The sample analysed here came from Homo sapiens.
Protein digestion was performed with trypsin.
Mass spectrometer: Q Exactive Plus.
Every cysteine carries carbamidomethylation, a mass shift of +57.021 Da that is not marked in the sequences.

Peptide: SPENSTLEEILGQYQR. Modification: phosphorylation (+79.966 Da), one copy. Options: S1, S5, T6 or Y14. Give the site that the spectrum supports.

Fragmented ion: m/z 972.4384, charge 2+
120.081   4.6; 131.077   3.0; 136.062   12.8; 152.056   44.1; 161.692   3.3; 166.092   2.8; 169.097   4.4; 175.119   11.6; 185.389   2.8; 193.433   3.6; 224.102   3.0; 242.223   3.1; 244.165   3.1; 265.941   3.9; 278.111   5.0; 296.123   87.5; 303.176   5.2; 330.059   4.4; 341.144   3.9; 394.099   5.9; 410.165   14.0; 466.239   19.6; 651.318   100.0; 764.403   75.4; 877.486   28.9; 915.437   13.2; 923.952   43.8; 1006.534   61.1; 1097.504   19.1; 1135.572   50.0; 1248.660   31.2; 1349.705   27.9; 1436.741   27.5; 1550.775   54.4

It sits on S1: S[Phospho]PENSTLEEILGQYQR. b3 at 394.099, y12 at 1436.741 and y13 at 1550.775: consistent with S1, not with S5. The modification must be on S1, not on T6, to fit y11 at 1349.705, y12 at 1436.741 and y13 at 1550.775. When tested against y5 at 651.318, y6 at 764.403 and y8 at 1006.534, the placement at S1 holds and the placement at Y14 does not.

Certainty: 0.99
Marked peaks:
y1: 175.119
y2: 303.176
y3: 466.239
y5: 651.318
y6: 764.403
y7: 877.486
y8: 1006.534
y9: 1135.572
y10: 1248.660
y11: 1349.705
y12: 1436.741
y13: 1550.775
b3: 394.099
b3-H3PO4: 296.123
b4-H3PO4: 410.165
internal-PEN: 341.144